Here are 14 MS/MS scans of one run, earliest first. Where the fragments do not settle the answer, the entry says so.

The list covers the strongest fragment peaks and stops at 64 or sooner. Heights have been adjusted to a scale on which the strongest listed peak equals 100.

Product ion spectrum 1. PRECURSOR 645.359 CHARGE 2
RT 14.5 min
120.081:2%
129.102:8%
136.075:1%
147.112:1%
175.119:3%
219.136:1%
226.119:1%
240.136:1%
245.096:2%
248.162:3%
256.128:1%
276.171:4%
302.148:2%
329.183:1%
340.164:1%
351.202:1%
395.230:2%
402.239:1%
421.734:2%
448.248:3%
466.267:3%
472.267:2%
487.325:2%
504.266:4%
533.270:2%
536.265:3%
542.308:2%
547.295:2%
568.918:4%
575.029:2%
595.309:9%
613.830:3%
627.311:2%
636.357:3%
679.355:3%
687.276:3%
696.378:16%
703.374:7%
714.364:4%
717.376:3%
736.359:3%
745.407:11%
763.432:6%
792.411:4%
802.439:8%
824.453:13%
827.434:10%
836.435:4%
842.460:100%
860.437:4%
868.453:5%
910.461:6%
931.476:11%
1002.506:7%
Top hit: ATFKPPTVAETK - 0.45
Fragment ions: 842.460 -> b8, 824.453 -> b8-H2O, 745.407 -> y7, 129.102 -> y1-H2O, 636.357 -> prec-H2O++, 448.248 -> b4, 248.162 -> y2, 120.081 -> Imm-F, 547.295 -> y5, 302.148 -> b3-H2O, 421.734 -> b8++, 147.112 -> y1

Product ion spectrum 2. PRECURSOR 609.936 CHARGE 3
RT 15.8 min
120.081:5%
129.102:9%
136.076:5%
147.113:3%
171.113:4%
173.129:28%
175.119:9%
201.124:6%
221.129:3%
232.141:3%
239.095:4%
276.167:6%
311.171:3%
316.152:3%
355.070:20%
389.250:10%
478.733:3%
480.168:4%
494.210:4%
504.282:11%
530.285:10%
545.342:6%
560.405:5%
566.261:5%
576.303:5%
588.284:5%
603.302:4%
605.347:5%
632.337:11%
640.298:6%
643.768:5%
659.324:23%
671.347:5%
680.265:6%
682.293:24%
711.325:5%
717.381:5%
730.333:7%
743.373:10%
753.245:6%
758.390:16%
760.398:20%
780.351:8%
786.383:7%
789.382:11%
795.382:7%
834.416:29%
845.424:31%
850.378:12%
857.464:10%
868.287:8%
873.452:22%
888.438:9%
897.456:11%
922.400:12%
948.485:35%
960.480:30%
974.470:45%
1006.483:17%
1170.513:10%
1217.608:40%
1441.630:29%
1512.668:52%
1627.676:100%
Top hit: SIDAGVDASDDQQDITR with a sodium ion in place of a proton (+21.982 Da); the site is not settled - 0.90
Fragment ions: 1627.676 -> y15, 1512.668 -> y14, 1441.630 -> y13, 173.129 -> a2, 760.398 -> y6, 504.282 -> y4, 632.337 -> y5, 389.250 -> y3, 1170.513 -> y10, 743.373 -> y6-NH3, 175.119 -> y1, 276.167 -> y2, 201.124 -> b2, 640.298 -> b7-H2O, 711.325 -> b8-H2O, 316.152 -> b3

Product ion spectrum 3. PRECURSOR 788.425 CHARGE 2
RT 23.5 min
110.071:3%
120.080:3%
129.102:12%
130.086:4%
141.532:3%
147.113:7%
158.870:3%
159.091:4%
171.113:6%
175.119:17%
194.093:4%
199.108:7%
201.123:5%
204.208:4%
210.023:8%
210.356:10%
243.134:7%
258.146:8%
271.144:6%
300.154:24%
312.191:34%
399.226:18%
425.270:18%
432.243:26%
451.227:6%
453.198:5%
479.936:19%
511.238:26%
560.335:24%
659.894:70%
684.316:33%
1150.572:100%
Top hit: TPLIISGMSDKPSTK via the M+1 peak - 0.85
Fragment ions: 1150.572 -> y11, 312.191 -> b3, 432.243 -> y4, 560.335 -> y5, 425.270 -> b4, 129.102 -> y1-H2O, 258.146 -> internal ISG, 147.113 -> y1, 199.108 -> b2, 171.113 -> a2, 201.123 -> internal IS, 130.086 -> y1-NH3

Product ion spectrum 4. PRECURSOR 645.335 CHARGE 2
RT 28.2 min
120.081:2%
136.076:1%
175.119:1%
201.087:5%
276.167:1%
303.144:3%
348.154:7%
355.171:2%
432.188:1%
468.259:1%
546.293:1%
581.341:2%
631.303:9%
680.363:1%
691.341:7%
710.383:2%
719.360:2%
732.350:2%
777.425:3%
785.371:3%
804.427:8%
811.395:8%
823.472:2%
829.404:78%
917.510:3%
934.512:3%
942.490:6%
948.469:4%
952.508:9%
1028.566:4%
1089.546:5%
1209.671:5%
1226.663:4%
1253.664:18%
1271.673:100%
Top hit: unknown

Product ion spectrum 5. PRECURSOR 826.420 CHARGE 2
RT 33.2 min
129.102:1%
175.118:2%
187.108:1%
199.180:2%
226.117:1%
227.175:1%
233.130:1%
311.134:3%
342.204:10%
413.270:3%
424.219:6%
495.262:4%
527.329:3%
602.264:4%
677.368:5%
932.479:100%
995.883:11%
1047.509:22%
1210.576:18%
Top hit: ILDVYDPASTGAATTR via the M+1 peak - 0.90
Fragment ions: 932.479 -> y10, 1047.509 -> y11, 1210.576 -> y12, 342.204 -> b3, 677.368 -> y7, 175.118 -> y1, 199.180 -> a2, 227.175 -> b2

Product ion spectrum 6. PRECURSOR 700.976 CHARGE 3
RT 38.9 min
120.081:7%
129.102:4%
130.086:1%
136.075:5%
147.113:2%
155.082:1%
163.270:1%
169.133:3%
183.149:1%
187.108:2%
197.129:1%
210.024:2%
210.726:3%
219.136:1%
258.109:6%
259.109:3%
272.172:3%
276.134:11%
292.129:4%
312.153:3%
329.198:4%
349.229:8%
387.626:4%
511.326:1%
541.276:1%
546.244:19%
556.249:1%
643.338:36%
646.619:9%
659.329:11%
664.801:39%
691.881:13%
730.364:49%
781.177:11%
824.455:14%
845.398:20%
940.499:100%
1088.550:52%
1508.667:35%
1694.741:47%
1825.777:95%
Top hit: FQMSVINGDQNDAINC(cam)PR with a sodium ion in place of a proton (+21.982 Da) (unlocalised) - 0.40
Fragment ions: 1825.777 -> y16, 730.364 -> y6, 1694.741 -> y15, 1508.667 -> y13, 845.398 -> y7, 546.244 -> y4, 659.329 -> y5, 276.134 -> b2, 120.081 -> Imm-F, 272.172 -> y2, 259.109 -> b2-NH3, 187.108 -> internal SV

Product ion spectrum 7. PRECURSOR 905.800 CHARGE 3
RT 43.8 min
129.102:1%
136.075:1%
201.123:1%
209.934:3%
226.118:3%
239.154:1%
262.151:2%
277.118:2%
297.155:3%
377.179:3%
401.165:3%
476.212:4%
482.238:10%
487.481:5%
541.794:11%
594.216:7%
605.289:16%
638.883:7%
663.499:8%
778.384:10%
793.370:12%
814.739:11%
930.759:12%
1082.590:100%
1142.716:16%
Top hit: ASVTPTEPAPQAPQQQPPAVLLDDSR via the M+2 peak - 0.60
Fragment ions: 1082.590 -> y10, 605.289 -> y5, 541.794 -> y10++, 482.238 -> internal PQQQ, 226.118 -> internal PQ, 377.179 -> y3, 297.155 -> internal APQ, 262.151 -> y2, 201.123 -> internal VT

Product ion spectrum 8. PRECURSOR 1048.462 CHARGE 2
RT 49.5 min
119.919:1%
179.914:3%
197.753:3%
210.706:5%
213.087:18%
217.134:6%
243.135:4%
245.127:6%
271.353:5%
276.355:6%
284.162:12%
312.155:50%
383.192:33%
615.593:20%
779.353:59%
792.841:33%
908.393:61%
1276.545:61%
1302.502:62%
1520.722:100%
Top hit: (fo)-SPVAEPFAM(ox)DVESQSSDGAK - 0.35
Fragment ions: 908.393 -> y9, 779.353 -> y8, 312.155 -> b3, 383.192 -> b4, 792.841 -> y15++, 213.087 -> b2, 284.162 -> a3, 245.127 -> internal PF, 217.134 -> internal PF-CO

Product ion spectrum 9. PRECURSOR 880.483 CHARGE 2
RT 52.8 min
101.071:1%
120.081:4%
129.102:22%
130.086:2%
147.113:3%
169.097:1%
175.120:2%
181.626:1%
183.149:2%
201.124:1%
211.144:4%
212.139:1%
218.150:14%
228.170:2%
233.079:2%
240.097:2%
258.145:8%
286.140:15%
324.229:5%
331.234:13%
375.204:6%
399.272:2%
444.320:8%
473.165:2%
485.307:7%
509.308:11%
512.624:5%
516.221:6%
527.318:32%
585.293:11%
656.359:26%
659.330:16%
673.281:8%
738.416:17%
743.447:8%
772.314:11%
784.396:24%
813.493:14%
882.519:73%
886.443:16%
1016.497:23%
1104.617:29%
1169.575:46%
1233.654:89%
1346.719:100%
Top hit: (fo)-SAVKLEQEQQFLIAK - 0.90
Fragment ions: 1346.719 -> y11, 1233.654 -> y10, 1169.575 -> b10, 527.318 -> b5, 1104.617 -> y9, 656.359 -> b6, 129.102 -> y1-H2O, 286.140 -> b3, 218.150 -> y2, 331.234 -> y3, 509.308 -> b5-H2O, 585.293 -> b10++, 258.145 -> a3, 444.320 -> y4, 120.081 -> Imm-F, 147.113 -> y1, 228.170 -> internal VK, 130.086 -> y1-NH3, 201.124 -> y2-NH3, 101.071 -> Imm-Q

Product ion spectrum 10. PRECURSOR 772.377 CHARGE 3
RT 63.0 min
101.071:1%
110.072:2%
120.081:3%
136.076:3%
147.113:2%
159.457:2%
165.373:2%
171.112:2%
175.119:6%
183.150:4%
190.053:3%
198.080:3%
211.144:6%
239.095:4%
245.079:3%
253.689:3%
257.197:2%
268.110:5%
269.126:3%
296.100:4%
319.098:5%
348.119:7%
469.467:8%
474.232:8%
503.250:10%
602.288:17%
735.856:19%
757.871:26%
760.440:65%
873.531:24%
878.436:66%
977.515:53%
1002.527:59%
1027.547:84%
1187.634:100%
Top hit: EVTM(ox)AEYNATPLVYLQSPDR via the M+2 peak - 0.90
Fragment ions: 1187.634 -> y10, 878.436 -> y7, 977.515 -> y8, 602.288 -> y5, 474.232 -> y4, 348.119 -> internal M(ox)AE, 175.119 -> y1, 211.144 -> internal PL, 183.150 -> internal PL-CO, 136.076 -> Imm-Y, 101.071 -> Imm-Q

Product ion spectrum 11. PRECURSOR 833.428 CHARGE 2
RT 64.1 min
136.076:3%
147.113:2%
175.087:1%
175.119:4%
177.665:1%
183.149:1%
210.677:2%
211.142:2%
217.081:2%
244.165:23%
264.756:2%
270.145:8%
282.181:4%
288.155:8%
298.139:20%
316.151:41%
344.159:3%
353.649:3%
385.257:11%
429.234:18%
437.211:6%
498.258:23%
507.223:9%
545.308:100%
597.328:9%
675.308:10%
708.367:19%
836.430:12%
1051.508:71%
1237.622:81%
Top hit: (fo)-TSVISVSQQYPGFPK - 0.85
Fragment ions: 545.308 -> y5, 1237.622 -> y11, 316.151 -> b3, 244.165 -> y2, 498.258 -> b5-H2O, 298.139 -> b3-H2O, 708.367 -> y6, 429.234 -> b4, 836.430 -> y7, 597.328 -> b6-H2O, 507.223 -> internal SQQY, 288.155 -> a3, 136.076 -> Imm-Y, 344.159 -> internal SQQ, 217.081 -> b2, 147.113 -> y1

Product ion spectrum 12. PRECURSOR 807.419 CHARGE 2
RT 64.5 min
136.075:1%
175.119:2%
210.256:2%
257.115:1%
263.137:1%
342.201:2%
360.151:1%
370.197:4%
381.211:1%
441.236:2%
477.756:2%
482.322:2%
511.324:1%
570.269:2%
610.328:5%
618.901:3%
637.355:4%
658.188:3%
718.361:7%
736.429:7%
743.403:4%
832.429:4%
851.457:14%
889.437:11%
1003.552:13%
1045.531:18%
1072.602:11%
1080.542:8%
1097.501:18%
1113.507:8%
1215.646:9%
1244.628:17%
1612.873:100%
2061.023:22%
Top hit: (fo)-DLIAQGHDVTLFTR - 0.85
Fragment ions: 1045.531 -> y9, 1244.628 -> y11, 851.457 -> y7, 736.429 -> y6, 637.355 -> y5, 370.197 -> b3, 342.201 -> a3, 175.119 -> y1, 441.236 -> b4, 257.115 -> b2

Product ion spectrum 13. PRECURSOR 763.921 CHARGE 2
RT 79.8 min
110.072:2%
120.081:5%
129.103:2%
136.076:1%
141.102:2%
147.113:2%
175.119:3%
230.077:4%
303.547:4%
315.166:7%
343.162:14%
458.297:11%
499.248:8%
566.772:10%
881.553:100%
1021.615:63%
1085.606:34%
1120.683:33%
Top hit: (fo)-SNIVGM(ox)PAALLLQR - 0.40
Fragment ions: 881.553 -> y8, 1021.615 -> y10-CH4SO, 1085.606 -> y10, 1120.683 -> y11-CH4SO, 343.162 -> b3, 499.248 -> b5, 315.166 -> a3, 230.077 -> b2, 175.119 -> y1

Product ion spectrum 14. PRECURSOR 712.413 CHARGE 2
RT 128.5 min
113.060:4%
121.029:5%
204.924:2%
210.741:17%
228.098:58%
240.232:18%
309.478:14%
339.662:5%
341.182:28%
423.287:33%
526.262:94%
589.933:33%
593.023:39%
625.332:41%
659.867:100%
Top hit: (fo)-GAALNAVQIAELLL - 0.40
Fragment ions: 526.262 -> b6, 228.098 -> b3, 625.332 -> b7, 341.182 -> b4

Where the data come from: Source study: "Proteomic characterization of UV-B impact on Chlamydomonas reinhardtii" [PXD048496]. Species: Chlamydomonas reinhardtii. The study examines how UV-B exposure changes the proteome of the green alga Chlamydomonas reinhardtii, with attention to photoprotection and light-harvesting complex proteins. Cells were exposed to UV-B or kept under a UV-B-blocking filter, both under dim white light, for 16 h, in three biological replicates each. The sample: material: cells, membrane-enriched pellet; treatment: UV-B; time: 16 h; medium: High Salt Medium. Protease: trypsin. Which instrument? Q Exactive HF.